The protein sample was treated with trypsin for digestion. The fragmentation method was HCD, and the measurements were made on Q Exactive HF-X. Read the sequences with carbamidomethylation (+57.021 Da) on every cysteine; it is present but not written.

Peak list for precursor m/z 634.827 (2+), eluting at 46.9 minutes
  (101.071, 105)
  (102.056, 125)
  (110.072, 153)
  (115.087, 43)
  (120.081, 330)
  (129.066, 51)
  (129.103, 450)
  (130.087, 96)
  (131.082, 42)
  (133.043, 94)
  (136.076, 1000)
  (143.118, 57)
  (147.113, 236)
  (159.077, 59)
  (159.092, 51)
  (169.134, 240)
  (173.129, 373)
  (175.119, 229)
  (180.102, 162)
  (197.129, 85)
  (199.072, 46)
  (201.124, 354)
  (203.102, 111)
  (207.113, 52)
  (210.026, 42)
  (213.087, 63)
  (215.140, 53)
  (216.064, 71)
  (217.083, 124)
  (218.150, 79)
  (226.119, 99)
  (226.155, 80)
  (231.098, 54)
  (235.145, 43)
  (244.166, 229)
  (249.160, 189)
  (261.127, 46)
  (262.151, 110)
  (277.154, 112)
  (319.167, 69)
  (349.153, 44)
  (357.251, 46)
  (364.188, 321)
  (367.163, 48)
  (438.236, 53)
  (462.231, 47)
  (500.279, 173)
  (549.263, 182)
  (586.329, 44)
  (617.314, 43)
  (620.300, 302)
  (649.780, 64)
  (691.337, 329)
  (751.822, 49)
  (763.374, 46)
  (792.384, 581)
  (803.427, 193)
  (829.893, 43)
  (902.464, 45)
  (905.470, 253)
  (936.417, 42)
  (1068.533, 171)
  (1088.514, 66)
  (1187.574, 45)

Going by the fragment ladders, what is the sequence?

The neutral mass is 1267.639 Da for the 2+ precursor at m/z 634.827.

y ions, from the C-terminus, starting at water plus a proton (19.018):
y1 175.119: +156.101 = R
y2 262.151: +87.032 = S
y4 462.231: +200.080 = a gap (could be A + E, in either order)
y5 549.263: +87.032 = S
y6 620.300: +71.037 = A
y7 691.337: +71.037 = A
y8 792.384: +101.047 = T
y9 905.470: +113.086 = L/I
y10 1068.533: +163.063 = Y
From: last y ion; to: whole peptide (MH+); difference: 200.11 = a gap (could be L/I + S, or T + V, in either order)

b series, reading in from the N-terminus, initial value a proton (1.007):
b2 201.124: +200.117 = a gap (could be L/I + S, or T + V, in either order)
b3 364.188: +163.064 = Y

Result: <gap 200.117>YLTAAS<gap 200.080>SR, incomplete where a mass is shown. Any L could be I.

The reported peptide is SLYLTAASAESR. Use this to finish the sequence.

- SL: calculated 200.116, observed 200.117
- AE: calculated 200.080, observed 200.080
Total: 1267.641 Da calculated, 1267.639 Da from the precursor.

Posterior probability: 0.99
Ion assignments:
y_1: 175.119
y_2: 262.151
y_4: 462.231
y_5: 549.263
y_6: 620.300
y_7: 691.337
y_8: 792.384
y_9: 905.470
y_10: 1068.533
b_2: 201.124
b_3: 364.188
a_2: 173.129
int(AS-CO): 131.082
int(AS): 159.077
int(LT-H2O): 197.129
int(ES-H2O): 199.072
int(LT): 215.140
int(ES): 217.083
int(LY-CO): 249.160
int(LY): 277.154
imm E: 102.056
imm Y: 136.076